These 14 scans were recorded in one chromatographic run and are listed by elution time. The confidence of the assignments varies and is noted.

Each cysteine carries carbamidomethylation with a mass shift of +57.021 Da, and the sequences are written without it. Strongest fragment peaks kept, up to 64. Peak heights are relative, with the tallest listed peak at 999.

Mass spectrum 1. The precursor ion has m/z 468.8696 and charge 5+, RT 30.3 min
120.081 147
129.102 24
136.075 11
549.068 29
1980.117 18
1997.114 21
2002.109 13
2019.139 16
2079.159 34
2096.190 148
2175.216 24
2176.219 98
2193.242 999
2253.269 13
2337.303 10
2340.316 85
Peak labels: 1997.114 (y17), 2096.190 (y18), 2193.242 (y19), 1980.117 (y17-NH3), 2079.159 (y18-NH3), 2175.216 (y19-H2O), 2176.219 (y19-NH3), 2340.316 (precursor), 120.081 (immonium F), 136.075 (immonium Y)
Best match: FPVGRVHRLLRKGNYSERVG [low]

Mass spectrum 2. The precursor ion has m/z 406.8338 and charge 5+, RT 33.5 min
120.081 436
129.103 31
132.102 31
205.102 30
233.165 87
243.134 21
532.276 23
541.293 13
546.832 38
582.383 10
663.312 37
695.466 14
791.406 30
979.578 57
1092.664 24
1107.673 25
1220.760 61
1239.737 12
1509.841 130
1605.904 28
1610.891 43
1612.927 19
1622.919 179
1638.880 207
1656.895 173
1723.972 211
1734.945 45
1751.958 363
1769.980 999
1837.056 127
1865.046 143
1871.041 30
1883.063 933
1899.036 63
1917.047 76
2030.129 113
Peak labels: 132.102 (y1), 532.276 (y4), 663.312 (y5), 791.406 (y6), 1883.063 (y16), 1239.737 (b11), 1769.980 (b15), 1899.036 (b16), 243.134 (y2-H2O), 1865.046 (y16-H2O), 1107.673 (b10-NH3), 233.165 (a2), 1871.041 (a16), 2030.129 (precursor), 120.081 (immonium F)
Best match: FIGRLVRPKGDKMRDEL [fairly high]
Order taken from the database: I2-D11, R14-D15

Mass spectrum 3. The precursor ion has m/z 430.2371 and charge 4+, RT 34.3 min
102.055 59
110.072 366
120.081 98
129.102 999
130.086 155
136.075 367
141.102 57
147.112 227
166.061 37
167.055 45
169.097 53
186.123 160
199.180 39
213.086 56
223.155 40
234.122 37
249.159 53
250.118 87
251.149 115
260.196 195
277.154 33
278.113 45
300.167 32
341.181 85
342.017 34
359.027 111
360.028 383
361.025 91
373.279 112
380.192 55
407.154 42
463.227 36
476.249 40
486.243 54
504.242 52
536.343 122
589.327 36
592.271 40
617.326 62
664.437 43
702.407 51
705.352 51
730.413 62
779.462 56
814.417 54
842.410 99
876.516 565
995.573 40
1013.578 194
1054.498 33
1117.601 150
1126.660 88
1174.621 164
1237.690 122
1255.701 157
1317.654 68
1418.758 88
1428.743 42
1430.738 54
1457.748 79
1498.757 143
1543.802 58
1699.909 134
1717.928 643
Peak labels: 147.112 (y1), 260.196 (y2), 373.279 (y3), 536.343 (y4), 664.437 (y5), 779.462 (y6), 876.516 (y7), 1013.578 (y8), 1126.660 (y9), 1255.701 (y10), 1418.758 (y11), 186.123 (b2), 300.167 (b3), 463.227 (b4), 592.271 (b5), 705.352 (b6), 842.410 (b7), 1054.498 (b9), 129.102 (y1-H2O), 130.086 (y1-NH3), 995.573 (y8-H2O), 1237.690 (y10-H2O), 169.097 (b2-NH3), 814.417 (a7), 1717.928 (precursor), 213.086 (internal PD), 223.155 (internal LH-CO), 249.159 (internal YI-CO), 250.118 (internal NY-CO), 251.149 (internal LH), 277.154 (internal YI), 278.113 (internal NY), 341.181 (internal PDK), 380.192 (internal ELH), 407.154 (internal NYE), 504.242 (internal PDKY), 617.326 (internal PDKYI), 730.413 (internal PDKYIL), 102.055 (immonium E), 110.072 (immonium H), 136.075 (immonium Y)
Best match: GKNYELHPDKYILK [high]
Order taken from the database: G1-K2

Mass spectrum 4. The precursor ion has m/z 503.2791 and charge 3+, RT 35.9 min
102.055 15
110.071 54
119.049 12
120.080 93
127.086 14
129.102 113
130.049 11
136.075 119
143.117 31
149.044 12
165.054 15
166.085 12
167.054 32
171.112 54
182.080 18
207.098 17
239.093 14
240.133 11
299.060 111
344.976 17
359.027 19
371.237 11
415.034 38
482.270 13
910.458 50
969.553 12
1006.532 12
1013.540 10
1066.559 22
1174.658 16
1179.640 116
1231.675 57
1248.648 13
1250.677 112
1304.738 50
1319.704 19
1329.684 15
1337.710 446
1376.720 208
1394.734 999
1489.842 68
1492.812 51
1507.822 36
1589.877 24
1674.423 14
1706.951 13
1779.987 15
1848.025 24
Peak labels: 182.080 (y1), 910.458 (y8), 1066.559 (y9), 1179.640 (y10), 1250.677 (y11), 1337.710 (y12), 1394.734 (y13), 171.112 (b2), 1319.704 (y12-H2O), 1376.720 (y13-H2O), 240.133 (b3-H2O), 143.117 (a2), 1507.822 (precursor), 136.075 (immonium Y)
Best match: LGSALRPSTSRSLY [high]
Order taken from the database: P7-L13

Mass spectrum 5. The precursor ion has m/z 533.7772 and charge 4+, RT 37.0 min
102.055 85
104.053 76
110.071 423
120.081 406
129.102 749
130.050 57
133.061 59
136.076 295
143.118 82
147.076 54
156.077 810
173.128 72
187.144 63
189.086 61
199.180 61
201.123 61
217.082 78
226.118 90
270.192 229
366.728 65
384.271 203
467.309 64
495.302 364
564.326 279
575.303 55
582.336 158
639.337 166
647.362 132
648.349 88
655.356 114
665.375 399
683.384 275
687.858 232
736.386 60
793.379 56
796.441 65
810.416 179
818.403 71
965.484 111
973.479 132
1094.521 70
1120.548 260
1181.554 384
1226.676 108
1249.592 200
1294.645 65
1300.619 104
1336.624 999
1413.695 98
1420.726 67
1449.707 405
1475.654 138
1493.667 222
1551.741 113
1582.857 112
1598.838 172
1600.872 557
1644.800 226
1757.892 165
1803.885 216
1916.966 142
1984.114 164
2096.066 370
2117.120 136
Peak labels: 156.077 (y1), 810.416 (y7), 973.479 (y8), 1120.548 (y9), 1249.592 (y10), 1336.624 (y11), 1449.707 (y12), 270.192 (b2), 495.302 (b4), 582.336 (b5), 683.384 (b6), 564.326 (b5-H2O), 665.375 (b6-H2O), 467.309 (a4), 173.128 (internal LS-CO), 189.086 (internal ST), 201.123 (internal LS), 217.082 (internal SE), 226.118 (internal PQ), 102.055 (immonium E), 110.071 (immonium H), 120.081 (immonium F), 136.076 (immonium Y)
Best match: RIPQSTLSEFYPRDSAKH [high]
Order taken from the database: R1-I2, P3-Q4, P12-K17

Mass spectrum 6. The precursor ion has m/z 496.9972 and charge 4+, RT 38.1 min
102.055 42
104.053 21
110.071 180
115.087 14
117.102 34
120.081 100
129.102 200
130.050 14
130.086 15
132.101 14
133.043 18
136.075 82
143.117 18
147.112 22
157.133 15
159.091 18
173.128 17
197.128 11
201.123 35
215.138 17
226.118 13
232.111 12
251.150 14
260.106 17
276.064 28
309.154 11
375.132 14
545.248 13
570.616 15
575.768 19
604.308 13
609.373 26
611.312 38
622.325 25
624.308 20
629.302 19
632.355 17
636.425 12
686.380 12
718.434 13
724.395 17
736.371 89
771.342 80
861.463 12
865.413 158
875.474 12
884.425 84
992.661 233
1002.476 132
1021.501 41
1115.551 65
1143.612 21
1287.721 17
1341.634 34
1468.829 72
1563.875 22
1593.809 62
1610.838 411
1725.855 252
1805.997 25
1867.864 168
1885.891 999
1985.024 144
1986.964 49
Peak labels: 622.325 (y5), 736.371 (y6), 865.413 (y7), 1002.476 (y8), 1115.551 (y9), 1341.634 (y11), 1610.838 (y13), 1725.855 (y14), 1885.891 (y15), 629.302 (y15^3), 260.106 (b2), 375.132 (b3), 1593.809 (y13-NH3), 1867.864 (y15-H2O), 232.111 (a2), 251.150 (internal IH), 276.064 (internal CD), 545.248 (internal CDIR), 102.055 (immonium E), 110.071 (immonium H), 133.043 (immonium C(cam)), 136.075 (immonium Y)
Best match: VCDIRPEIHENYRING [high]
Order taken from the database: I4-R5, P6-E7, Y12-G16

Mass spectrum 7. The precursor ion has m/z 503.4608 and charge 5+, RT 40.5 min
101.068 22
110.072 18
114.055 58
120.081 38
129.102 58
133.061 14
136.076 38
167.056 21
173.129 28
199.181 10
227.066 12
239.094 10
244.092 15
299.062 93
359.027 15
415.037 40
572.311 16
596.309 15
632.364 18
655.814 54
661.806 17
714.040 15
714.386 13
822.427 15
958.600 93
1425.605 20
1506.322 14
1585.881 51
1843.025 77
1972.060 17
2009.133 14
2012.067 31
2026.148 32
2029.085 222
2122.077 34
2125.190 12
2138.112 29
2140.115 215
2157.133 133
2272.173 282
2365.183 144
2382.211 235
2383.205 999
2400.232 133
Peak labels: 958.600 (y7), 1585.881 (y12), 572.311 (y13^3), 1843.025 (y14), 1972.060 (y15), 2029.085 (y16), 2157.133 (y17), 2272.173 (y18), 2400.232 (y19), 114.055 (b1), 2012.067 (y16-NH3), 2140.115 (y17-NH3), 2382.211 (y19-H2O), 2383.205 (y19-NH3), 244.092 (internal QD)
Best match: (+42.01)-AQDQGEKENPMRELRIRKLC [fairly high]
Order taken from the database: N9-E13, L14-C20

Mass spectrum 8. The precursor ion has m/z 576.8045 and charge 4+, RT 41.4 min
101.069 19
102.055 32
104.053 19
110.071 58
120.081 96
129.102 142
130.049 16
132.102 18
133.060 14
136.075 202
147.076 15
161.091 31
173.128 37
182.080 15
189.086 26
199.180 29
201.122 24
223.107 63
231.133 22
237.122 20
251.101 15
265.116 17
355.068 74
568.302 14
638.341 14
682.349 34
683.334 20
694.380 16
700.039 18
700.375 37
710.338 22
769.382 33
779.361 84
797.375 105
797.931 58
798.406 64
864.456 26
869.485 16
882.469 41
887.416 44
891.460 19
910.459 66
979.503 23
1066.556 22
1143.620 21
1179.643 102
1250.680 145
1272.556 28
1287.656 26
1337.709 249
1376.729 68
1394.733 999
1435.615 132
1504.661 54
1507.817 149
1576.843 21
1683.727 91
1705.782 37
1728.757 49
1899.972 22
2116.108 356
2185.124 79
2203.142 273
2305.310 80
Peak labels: 182.080 (y1), 1066.556 (y9), 1179.643 (y10), 1250.680 (y11), 1337.709 (y12), 1507.817 (y14), 797.931 (y15^2), 2116.108 (y19), 2203.142 (y20), 189.086 (b2), 710.338 (b6), 797.375 (b7), 910.459 (b8), 1394.733 (b13), 1576.843 (y15-H2O), 2185.124 (y20-H2O), 779.361 (b7-H2O), 1376.729 (b13-H2O), 161.091 (a2), 682.349 (a6), 769.382 (a7), 882.469 (a8), 173.128 (internal SL-CO), 201.122 (internal SL), 223.107 (internal YS-CO), 237.122 (internal TY-CO), 251.101 (internal YS), 265.116 (internal TY), 136.075 (immonium Y)
Best match: TSTRTYSLGSALRPSTSRSLY [high]
Order taken from the database: T3-Y6, P14-L20

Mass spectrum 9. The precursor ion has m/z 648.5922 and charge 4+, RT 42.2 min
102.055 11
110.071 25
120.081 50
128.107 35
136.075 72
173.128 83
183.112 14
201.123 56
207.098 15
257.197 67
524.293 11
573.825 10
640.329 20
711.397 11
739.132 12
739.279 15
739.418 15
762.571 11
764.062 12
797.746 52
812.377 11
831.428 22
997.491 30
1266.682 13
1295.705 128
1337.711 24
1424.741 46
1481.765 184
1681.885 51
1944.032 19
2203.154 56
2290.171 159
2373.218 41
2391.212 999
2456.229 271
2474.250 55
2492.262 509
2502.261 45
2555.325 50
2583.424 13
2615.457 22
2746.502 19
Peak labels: 1266.682 (y11), 1337.711 (y12), 1424.741 (y13), 1481.765 (y14), 1681.885 (y16), 2203.154 (y20), 2290.171 (y21), 764.062 (y21^3), 2391.212 (y22), 797.746 (y22^3), 2492.262 (y23), 831.428 (y23^3), 201.123 (b2), 997.491 (b9), 2373.218 (y22-H2O), 2474.250 (y23-H2O), 183.112 (b2-H2O), 173.128 (a2), 136.075 (immonium Y)
Best match: VTTSTRTYSLGSALRPSTSRSLYS [fairly high]
Order taken from the database: T5-Y8, L14-S24

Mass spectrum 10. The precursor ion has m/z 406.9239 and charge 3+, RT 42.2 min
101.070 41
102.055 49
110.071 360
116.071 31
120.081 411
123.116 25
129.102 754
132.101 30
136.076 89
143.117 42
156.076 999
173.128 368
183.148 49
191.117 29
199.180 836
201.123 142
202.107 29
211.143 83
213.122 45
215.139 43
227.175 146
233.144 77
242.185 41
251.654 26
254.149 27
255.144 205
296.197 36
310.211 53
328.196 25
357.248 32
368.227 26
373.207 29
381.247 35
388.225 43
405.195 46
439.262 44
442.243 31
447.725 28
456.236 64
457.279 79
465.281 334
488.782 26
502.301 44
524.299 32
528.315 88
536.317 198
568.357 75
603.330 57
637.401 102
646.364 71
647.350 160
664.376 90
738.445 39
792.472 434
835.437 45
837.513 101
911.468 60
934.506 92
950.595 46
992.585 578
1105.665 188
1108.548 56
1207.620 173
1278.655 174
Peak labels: 156.076 (y1), 255.144 (y2), 368.227 (y3), 465.281 (y4), 233.144 (y4^2), 536.317 (y5), 664.376 (y6), 792.472 (y7), 992.585 (y9), 1105.665 (y10), 227.175 (b2), 647.350 (y6-NH3), 388.225 (y7-NH3^2), 296.197 (b3-H2O), 199.180 (a2), 173.128 (internal IS-CO), 183.148 (internal PL-CO), 201.123 (internal IS), 211.143 (internal PL), 242.185 (internal LK), 310.211 (internal PLV), 328.196 (internal KQA), 381.247 (internal APLV), 101.070 (immonium Q), 110.071 (immonium H)
Best match: LISLKQAPLVH [high]
Order taken from the database: S3-L4

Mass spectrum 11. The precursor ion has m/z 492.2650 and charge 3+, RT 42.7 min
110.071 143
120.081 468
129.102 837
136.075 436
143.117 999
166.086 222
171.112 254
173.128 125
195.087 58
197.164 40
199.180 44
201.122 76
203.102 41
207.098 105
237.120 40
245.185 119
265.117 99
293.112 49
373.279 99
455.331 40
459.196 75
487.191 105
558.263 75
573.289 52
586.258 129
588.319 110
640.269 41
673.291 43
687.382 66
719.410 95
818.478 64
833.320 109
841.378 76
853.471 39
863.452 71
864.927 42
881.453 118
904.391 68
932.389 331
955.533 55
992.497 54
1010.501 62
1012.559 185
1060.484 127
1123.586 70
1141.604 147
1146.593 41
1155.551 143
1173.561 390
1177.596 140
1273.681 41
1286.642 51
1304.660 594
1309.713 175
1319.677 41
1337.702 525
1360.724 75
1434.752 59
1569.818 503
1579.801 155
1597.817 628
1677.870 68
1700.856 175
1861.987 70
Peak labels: 245.185 (y2), 373.279 (y3), 719.410 (y6), 818.478 (y7), 955.533 (y8), 1012.559 (y9), 1141.604 (y10), 1304.660 (y11), 171.112 (b2), 1123.586 (y10-H2O), 1286.642 (y11-H2O), 143.117 (a2), 487.191 (internal YEGH), 110.071 (immonium H), 136.075 (immonium Y)
Best match: AVYEGHVSCVKLL [fairly high]
Order taken from the database: A1-V2, S8-V10

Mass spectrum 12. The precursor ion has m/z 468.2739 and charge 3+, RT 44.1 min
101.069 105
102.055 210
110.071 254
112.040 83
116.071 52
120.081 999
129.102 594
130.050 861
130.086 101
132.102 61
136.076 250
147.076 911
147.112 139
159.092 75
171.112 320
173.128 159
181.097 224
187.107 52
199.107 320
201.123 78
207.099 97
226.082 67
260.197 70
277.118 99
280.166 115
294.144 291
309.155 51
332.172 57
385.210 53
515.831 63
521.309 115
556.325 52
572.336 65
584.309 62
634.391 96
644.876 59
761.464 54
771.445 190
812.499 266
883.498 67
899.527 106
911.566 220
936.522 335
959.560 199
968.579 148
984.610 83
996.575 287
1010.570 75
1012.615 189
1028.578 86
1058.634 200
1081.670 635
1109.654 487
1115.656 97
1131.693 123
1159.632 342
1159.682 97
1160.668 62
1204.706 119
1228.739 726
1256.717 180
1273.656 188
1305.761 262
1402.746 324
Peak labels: 147.076 (y1), 294.144 (y2), 1204.706 (y10), 1305.761 (y11), 199.107 (b2), 385.210 (b4), 883.498 (b8), 996.575 (b9), 1109.654 (b10), 1256.717 (b11), 130.050 (y1-NH3), 277.118 (y2-NH3), 644.876 (y11-NH3^2), 181.097 (b2-H2O), 280.166 (b3-H2O), 171.112 (a2), 1081.670 (a10), 1228.739 (a11), 173.128 (internal TV-CO), 187.107 (internal VS), 201.123 (internal TV), 101.069 (immonium Q), 120.081 (immonium F)
Best match: PTVSVKRDLLFQ [high]
Order taken from the database: V3-S4, V5-D8

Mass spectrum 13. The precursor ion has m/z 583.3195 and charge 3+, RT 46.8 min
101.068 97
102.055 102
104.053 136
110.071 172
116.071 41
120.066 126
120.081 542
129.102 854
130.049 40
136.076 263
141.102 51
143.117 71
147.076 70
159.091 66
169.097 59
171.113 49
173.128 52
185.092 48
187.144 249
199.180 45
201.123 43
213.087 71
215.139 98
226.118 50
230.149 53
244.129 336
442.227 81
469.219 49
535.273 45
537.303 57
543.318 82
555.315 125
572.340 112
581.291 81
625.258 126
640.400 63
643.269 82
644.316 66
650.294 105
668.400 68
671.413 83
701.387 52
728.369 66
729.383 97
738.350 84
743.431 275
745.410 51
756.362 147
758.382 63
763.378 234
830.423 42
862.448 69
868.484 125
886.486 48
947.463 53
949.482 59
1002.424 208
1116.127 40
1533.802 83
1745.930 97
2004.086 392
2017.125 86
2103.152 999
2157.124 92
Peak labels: 120.066 (y1), 535.273 (y5), 650.294 (y6), 763.378 (y7), 862.448 (y8), 949.482 (y9), 1533.802 (y14), 215.139 (b2), 572.340 (b5), 671.413 (b6), 886.486 (b8), 102.055 (y1-H2O), 644.316 (y12-NH3^2), 555.315 (b5-NH3), 868.484 (b8-H2O), 187.144 (a2)
Best match: TLKTQVQSVIDKASET [high]
Order taken from the database: T1-L2, K3-Q5, K12-E15

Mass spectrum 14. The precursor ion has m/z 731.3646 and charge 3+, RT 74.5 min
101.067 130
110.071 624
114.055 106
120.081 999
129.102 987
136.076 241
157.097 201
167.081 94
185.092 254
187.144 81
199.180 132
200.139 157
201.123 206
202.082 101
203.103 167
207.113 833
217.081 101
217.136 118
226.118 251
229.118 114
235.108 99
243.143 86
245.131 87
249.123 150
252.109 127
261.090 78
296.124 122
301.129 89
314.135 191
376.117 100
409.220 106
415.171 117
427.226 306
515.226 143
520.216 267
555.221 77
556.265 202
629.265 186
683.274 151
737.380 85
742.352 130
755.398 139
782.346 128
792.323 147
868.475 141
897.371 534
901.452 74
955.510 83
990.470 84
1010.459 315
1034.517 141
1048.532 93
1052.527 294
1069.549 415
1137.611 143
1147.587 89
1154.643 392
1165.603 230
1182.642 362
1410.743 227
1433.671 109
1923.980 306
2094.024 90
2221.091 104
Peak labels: 520.216 (y4), 683.274 (y5), 782.346 (y6), 897.371 (y7), 1010.459 (y8), 185.092 (b2), 314.135 (b3), 427.226 (b4), 556.265 (b5), 755.398 (b7), 868.475 (b8), 955.510 (b9), 1069.549 (b10), 1182.642 (b11), 1410.743 (b13), 1923.980 (b17), 167.081 (b2-H2O), 296.124 (b3-H2O), 737.380 (b7-H2O), 1052.527 (b10-NH3), 1165.603 (b11-NH3), 157.097 (a2), 1154.643 (a11), 200.139 (internal KA), 201.123 (internal LS), 202.082 (internal SN), 217.081 (internal SE), 229.118 (internal ID), 252.109 (internal HN), 301.129 (internal YH), 415.171 (internal YHN), 515.226 (internal DVYH), 110.071 (immonium H), 136.076 (immonium Y)
Best match: PSELEKALSNLIDVYHNYS [high]
Order taken from the database: P1-S2, K6-A7, H16-N17, Y18-S19

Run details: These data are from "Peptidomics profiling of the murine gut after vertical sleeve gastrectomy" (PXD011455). Organism: Mus musculus. The sample: extract: 80% acetonitrile supernatant, HLB solid phase extraction, reduced and alkylated peptides. The peptides were analyzed without enzymatic digestion. These spectra were measured on Q Exactive.